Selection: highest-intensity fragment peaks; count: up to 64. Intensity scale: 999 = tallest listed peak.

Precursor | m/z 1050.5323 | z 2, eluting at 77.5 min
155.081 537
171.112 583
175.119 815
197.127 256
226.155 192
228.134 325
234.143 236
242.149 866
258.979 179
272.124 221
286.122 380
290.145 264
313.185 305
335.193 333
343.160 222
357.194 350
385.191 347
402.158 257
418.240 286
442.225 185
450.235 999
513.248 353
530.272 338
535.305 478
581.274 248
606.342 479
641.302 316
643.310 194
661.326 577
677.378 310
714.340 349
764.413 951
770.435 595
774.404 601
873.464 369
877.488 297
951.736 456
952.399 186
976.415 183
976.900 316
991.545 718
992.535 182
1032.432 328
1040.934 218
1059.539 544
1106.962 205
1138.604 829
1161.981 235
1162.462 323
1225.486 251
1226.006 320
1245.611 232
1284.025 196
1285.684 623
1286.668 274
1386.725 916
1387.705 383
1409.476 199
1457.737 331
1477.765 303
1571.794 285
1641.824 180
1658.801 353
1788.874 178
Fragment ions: b2 (171.112) | y2 (234.143) | b3 (242.149) | internal AAE (272.124) | b4 (313.185) | y3 (335.193) | internal AESN (402.158) | b5 (442.225) | y5 (535.305) | y6 (606.342) | b7 (643.310) | y7 (677.378) | b8 (714.340) | y8 (764.413) | y9 (877.488) | y10 (991.545) | y11 (1138.604) | y12 (1285.684) | y13 (1386.725) | y14 (1457.737) | y15 (1571.794) | y16-NH3 (1641.824)
Plausible peptides:
1) AVAAESNATFFNISAASLTSK (firm)
Mods: none; Chemical formula: C92H146N24O32; Monoisotopic mass: 2099.0535 Da; Precursor error: -1.6 ppm; Share of listed intensity explained: 41%; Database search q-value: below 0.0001; From protein: Spastin (SPAST, Q9UBP0); Residues: 394-414; Organism: Homo sapiens; Order taken from the database: A1-V2, S17-L18, S20-K21

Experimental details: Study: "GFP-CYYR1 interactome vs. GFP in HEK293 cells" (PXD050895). Species of origin: Homo sapiens. Sample conditions: strain: HEK293; material: cell lysate; extract: GFP-Trap affinity pull-down. Digestion was done with trypsin. The fragmentation method was HCD, and the measurements were made on Q Exactive HF-X.